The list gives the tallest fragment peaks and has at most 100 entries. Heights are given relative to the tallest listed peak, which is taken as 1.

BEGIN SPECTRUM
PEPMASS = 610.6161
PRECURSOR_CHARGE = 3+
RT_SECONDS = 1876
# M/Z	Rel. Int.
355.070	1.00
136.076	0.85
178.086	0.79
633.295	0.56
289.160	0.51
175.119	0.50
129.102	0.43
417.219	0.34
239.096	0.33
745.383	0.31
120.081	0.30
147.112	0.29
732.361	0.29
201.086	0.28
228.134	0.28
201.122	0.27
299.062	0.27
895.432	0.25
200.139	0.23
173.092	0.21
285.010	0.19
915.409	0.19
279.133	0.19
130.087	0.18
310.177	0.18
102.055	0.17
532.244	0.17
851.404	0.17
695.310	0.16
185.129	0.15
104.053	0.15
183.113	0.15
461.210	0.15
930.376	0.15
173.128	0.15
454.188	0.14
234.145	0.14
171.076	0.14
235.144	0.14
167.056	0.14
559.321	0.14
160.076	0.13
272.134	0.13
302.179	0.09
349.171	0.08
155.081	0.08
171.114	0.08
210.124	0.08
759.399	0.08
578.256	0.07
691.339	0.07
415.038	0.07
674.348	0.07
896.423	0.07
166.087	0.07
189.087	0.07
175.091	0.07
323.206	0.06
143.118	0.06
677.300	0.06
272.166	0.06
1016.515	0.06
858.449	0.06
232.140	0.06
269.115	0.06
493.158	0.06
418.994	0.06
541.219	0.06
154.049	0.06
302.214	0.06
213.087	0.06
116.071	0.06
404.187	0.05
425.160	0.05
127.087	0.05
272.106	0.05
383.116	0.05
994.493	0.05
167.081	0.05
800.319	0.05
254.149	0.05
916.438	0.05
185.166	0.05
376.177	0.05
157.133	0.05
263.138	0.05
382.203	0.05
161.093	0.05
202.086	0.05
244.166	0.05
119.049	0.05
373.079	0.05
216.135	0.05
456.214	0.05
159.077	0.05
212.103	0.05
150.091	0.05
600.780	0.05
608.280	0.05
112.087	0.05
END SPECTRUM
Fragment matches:
136.076,Imm-Y
633.295,y6
175.119,y1
417.219,y4
732.361,y7
201.086,b2
228.134,int(GAV)
895.432,y8
173.092,a2
102.055,Imm-E
532.244,y5
104.053,Imm-M
232.140,y2
994.493,y9
112.087,Imm-R-NH3
Assignment: AEMTTSSGAVYVTDNAGR 99%
Modifications: none
Formula: C74H120N22O30S
Calculated mass: 1828.8261 Da
Precursor mass error: +0.2 ppm
Backbone bonds with an ion: 9 of 17
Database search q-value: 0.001
Species: Phaeodactylum tricornutum
Residues whose order the peaks leave open: A1-E2, M3-A9, N15-A16

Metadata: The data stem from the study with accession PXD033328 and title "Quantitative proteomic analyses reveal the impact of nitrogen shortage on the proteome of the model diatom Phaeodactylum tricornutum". Biological source: Phaeodactylum tricornutum. Protease: trypsin. Fragmentation: HCD; instrument: Q Exactive HF.